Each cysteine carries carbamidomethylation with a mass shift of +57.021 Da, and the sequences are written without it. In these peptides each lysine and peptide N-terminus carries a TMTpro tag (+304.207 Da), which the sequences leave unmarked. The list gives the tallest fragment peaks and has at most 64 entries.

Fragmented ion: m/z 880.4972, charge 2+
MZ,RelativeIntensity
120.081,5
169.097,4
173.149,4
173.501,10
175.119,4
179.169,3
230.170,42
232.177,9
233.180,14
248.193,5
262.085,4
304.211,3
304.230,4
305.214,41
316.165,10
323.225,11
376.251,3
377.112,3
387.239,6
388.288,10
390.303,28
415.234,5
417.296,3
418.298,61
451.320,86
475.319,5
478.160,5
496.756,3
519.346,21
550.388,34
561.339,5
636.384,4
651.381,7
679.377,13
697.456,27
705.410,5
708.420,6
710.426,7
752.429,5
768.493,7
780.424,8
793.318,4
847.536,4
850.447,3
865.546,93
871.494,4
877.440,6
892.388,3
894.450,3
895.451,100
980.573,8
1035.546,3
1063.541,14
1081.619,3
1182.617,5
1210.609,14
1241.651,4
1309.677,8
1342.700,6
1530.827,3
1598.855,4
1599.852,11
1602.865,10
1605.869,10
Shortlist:
- LTCTDPAFVK	99%
Mods: only the fixed ones
Molecular formula: C67[13C]14H132N14[15N]4O22S
Mass error: -2.1 ppm
Backbone bonds with an ion: 9 of 9
Precursor neutral mass: 1758.980 Da
Fragment annotation: 451.320 (y_1), 550.388 (y_2), 697.456 (y_3), 768.493 (y_4), 865.546 (y_5), 980.573 (y_6), 1081.619 (y_7), 1241.651 (y_8), 1342.700 (y_9), 418.298 (b_1), 519.346 (b_2), 679.377 (b_3), 780.424 (b_4), 895.451 (b_5), 1063.541 (b_7), 1210.609 (b_8), 1309.677 (b_9), 877.440 (b_5-18), 390.303 (a_1), 651.381 (a_3), 752.429 (a_4), 1035.546 (a_7), 1182.617 (a_8), 871.494 (p-18^2+), 169.097 (int(PA)), 262.085 (int(TC)), 316.165 (int(PAF)), 377.112 (int(CTD)), 415.234 (int(PAFV)), 478.160 (int(TCTD)), 120.081 (Imm-F), 305.214 (tag ion)

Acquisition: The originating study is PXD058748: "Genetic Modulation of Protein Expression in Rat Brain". Source species: Rattus norvegicus. Conditions of this sample: material: whole brain. Proteins were cut into peptides with trypsin. Instrument: Orbitrap Fusion, HCD.